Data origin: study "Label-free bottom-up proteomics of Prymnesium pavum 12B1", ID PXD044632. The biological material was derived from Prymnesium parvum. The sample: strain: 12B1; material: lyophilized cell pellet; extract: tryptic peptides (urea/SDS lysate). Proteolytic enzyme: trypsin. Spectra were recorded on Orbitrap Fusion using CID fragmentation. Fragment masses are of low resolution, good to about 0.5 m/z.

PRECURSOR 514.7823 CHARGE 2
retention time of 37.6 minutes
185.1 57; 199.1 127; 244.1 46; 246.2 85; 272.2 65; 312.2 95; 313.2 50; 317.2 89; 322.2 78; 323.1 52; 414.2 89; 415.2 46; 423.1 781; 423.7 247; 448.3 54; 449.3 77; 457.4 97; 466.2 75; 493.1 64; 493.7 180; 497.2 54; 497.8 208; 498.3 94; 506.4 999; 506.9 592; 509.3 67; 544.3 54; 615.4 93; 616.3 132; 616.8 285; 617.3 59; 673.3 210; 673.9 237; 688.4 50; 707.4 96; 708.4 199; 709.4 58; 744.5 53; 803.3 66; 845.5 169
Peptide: ALHGSGFLAR
Reliability: secure
Elemental formula: C46H73N15O12
Theoretical neutral mass: 1027.5563 Da
Mass error: -6.1 ppm
Share of listed intensity explained: 36%
Bonds covered: 5 of 9
Protein match: Uncharacterized protein (AB1Y20_020885, A0AB34JUU1)
Location: 1046-1055
Peak labels:
y2 +AR 246.2
y4 +FL 506.4
y7 +GSG 707.4
y8(2+) +H 423.1
b2 +AL 185.1
b3 +H 322.2
b5 +GS 466.2
b5-18 448.3